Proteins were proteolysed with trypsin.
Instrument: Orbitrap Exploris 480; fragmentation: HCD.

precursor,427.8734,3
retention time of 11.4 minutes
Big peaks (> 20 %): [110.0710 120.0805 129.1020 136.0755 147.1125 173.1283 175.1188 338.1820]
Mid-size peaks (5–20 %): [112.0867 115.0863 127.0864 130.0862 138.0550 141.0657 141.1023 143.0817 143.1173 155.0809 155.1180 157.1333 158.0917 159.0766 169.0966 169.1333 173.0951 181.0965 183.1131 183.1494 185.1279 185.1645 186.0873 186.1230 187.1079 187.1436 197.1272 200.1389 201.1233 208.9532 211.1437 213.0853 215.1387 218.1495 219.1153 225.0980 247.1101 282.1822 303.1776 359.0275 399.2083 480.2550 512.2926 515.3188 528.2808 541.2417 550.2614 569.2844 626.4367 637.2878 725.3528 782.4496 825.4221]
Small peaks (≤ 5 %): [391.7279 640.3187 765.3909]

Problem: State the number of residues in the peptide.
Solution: A total of 11 residues.

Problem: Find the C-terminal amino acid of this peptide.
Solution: R (arginine).

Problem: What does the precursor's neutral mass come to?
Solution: Using (m/z − 1.00728) × 3, the mass is 1280.598 Da.

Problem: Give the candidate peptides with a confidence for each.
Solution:
1. SIDSNSKPDYR - 99%

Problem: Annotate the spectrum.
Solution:
112.0867 imm. R-NH3
136.0755 imm. Y
158.0917 y1-NH3
173.1283 a2
175.1188 y1
183.1131 b2-H2O
201.1233 b2
338.1820 y2
550.2614 y4
765.3909 y6

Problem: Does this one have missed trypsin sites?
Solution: No missed cleavages.

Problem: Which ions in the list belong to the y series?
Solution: y1, y2, y4 and y6.

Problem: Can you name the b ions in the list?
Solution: b2.